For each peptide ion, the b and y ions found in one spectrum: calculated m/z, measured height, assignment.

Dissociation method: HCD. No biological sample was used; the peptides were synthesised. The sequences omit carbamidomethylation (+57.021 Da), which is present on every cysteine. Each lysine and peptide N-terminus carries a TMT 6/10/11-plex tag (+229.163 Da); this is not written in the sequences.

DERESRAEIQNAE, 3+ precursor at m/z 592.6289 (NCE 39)
148.060	35	y1
219.098	17	y2
315.674	8	b3++
333.140	2	y3
345.197	100	b1
380.195	4	b4++
423.711	1	b5++
474.240	7	b2
501.762	5	b6++
537.281	4	b7++
601.802	21	b8++
630.341	1	b3
651.823	8	y11++
658.344	12	b9++
716.345	20	y12++
722.373	15	b10++
759.383	1	b4
779.395	15	b11++
814.913	1	b12++
1017.496	2	y9
1146.539	1	y10

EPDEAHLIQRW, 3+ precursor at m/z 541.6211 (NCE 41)
205.097	4	y1
358.216	2	y5++
359.213	54	b1
361.198	6	y2
426.746	7	y6++
454.719	15	b6++
456.266	4	b2
489.257	15	y3
511.261	3	b7++
571.292	86	b3
602.341	56	y4
632.825	2	y10++
700.335	100	b4
715.425	72	y5
771.372	87	b5
852.484	16	y6
908.431	3	b6
923.521	6	y7
1052.564	2	y8
1167.591	2	y9
1264.643	1	y10

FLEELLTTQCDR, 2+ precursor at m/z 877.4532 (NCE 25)
175.119	100	y1
290.146	6	y2
377.239	59	b1
450.177	9	y3
490.323	40	b2
578.235	10	y4
619.365	46	b3
679.283	19	y5
748.408	43	b4
780.331	41	y6
861.492	40	b5
893.415	28	y7
974.576	48	b6
1006.499	35	y8
1075.624	23	b7
1135.541	37	y9
1176.671	6	b8
1264.584	34	y10
1304.730	6	b9
1377.668	37	y11
1579.787	42	b11

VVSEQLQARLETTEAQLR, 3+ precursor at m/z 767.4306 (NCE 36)
175.119	73	y1
288.203	11	y2
329.239	63	b1
416.262	5	y3
428.307	35	b2
487.299	58	y4
515.339	18	b3
608.836	4	y10++
616.341	9	y5
620.864	32	b9++
644.382	45	b4
677.406	9	b10++
708.384	5	y12++
717.389	15	y6
741.927	38	b11++
764.926	4	y13++
772.440	72	b5
792.451	11	b12++
818.437	51	y7
828.955	54	y14++
842.975	24	b13++
885.524	41	b6
907.497	97	b14++
936.992	52	y16++
943.015	57	b15++
947.479	35	y8
986.527	100	y17++
1007.044	71	b16++
1013.583	15	b7
1060.563	49	y9
1063.586	36	b17++
1084.620	5	b8

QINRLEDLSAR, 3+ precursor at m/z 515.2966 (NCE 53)
175.119	81	y1
246.156	8	y2
333.188	12	y3
358.229	100	b1
371.232	11	b4++
446.272	51	y4
471.313	24	b2
492.295	7	b6++
549.809	27	b7++
561.299	12	y5
585.356	16	b3
690.342	7	y6
803.426	6	y7

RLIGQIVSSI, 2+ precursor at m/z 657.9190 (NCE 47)
132.102	24	y1
219.134	26	y2
306.166	2	y3
386.271	30	b1
399.263	100	b5++
455.805	17	b6++
499.355	4	b2
505.340	5	b7++
612.439	3	b3
669.461	20	b4
797.519	44	b5
910.604	6	b6

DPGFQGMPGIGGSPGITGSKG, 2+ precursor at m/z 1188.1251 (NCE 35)
345.197	100	b1
433.297	11	y2
499.271	9	b3
520.329	8	y3
577.351	23	y4
646.340	18	b4
678.398	27	y5
707.399	5	y14++
774.398	17	b5
791.482	5	y6
831.420	30	b6
848.504	3	y7
945.557	44	y8
962.460	34	b7
1016.030	4	y20++
1032.589	7	y9
1059.513	1	b8
1089.610	7	y10
1116.535	5	b9
1146.632	20	y11
1229.619	5	b10
1259.716	4	y12
1286.640	2	b11
1316.737	3	y13
1343.661	1	b12
1413.790	29	y14
1430.694	3	b13
1544.830	2	y15
1601.852	3	y16

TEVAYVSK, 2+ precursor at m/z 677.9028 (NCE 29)
331.218	41	b1
376.276	39	y1
460.260	90	b2
463.308	91	y2
559.329	84	b3
562.376	62	y3
630.366	87	b4
725.440	88	y4
793.429	74	b5
796.477	100	y5
892.498	70	b6
895.545	60	y6
979.530	24	b7
1024.588	49	y7